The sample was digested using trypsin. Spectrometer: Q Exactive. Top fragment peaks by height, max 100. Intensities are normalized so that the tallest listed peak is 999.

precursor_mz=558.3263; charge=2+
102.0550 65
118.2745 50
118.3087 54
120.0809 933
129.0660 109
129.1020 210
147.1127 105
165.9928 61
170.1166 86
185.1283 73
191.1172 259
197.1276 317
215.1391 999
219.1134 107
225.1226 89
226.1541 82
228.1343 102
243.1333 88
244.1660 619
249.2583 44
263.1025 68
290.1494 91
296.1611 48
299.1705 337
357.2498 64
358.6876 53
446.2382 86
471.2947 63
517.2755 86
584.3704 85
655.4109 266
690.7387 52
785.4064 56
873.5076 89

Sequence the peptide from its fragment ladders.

With a charge of 2+, the precursor at m/z 558.3263 amounts to 1114.638 Da as a neutral molecule.

Here is the y series, read from the C-terminus and starting from water plus a proton (19.018):
y1 147.1127: +128.0949 = K
y2 244.1660: +97.0533 = P
y3 357.2498: +113.0838 = L/I
y4 471.2947: +114.0449 = N
y5 584.3704: +113.0757 = L/I
y6 655.4109: +71.0405 = A
y8 873.5076: +218.0967 = possibly A + F
What is left from the last y ion to MH+: 242.14 = possibly E + L/I, or K + N

That gives <gap 242.14><gap 218.0967>ALNLPK; these steps do not settle the rest. L = Leu or Ile.

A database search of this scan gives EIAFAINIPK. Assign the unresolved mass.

Gap 242.14 -> EI (242.127)
Gap 218.0967 -> AF (218.106)
Calculated mass 1114.639 Da; observed 1114.638 Da.

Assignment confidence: almost certain
Peak assignments: a2 at 215.1391, imm. F at 120.0809, y2 at 244.1660, internal-AIN at 299.1705, y6 at 655.4109, internal-AF-CO at 191.1172, y1-H2O at 129.1020, internal-AF at 219.1134, y1 at 147.1127, internal-IN at 228.1343, internal-AFA at 290.1494, b2-H2O at 225.1226, y8 at 873.5076, b2 at 243.1333, internal-FAIN at 446.2382, y5 at 584.3704, y2-H2O at 226.1541, internal-IA at 185.1283, a1 at 102.0550, y3 at 357.2498, y4 at 471.2947, b3-H2O at 296.1611